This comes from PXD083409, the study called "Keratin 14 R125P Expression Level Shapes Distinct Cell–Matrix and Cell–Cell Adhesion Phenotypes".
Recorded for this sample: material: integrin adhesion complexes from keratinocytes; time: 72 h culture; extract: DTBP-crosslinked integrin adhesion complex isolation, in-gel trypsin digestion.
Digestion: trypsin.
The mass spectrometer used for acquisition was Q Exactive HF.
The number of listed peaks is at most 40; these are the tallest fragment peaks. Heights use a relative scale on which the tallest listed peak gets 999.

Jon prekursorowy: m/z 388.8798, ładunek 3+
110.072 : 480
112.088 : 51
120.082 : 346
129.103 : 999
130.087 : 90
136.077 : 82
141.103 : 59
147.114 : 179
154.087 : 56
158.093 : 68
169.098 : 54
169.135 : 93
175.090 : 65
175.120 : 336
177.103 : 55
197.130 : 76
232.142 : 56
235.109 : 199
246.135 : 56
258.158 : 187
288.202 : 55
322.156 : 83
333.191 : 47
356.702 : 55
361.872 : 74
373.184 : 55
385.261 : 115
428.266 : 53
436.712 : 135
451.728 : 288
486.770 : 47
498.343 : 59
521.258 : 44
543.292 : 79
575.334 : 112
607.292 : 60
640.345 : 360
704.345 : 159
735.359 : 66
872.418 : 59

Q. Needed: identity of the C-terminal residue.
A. R, that is, arginine.

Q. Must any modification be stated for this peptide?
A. Yes, the peptide bears oxidation on M9.

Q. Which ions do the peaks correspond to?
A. 112.088 -> imm R-NH3 | 120.082 -> imm F | 158.093 -> y1-NH3 | 169.098 -> b2-NH3 | 175.120 -> y1 | 258.158 -> y2-CH4SO | 322.156 -> y2 | 333.191 -> b3 | 373.184 -> y3-CH4SO | 543.292 -> y5-CH4SO | 607.292 -> y5 | 640.345 -> y6-CH4SO | 704.345 -> y6

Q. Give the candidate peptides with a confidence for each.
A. KGFKPGLDM(ox)R
Reliability: near certain, 99%

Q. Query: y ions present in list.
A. y1, y2, y5 and y6.

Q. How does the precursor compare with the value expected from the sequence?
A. The deviation from the calculated m/z of 388.8780 is +4.7 ppm.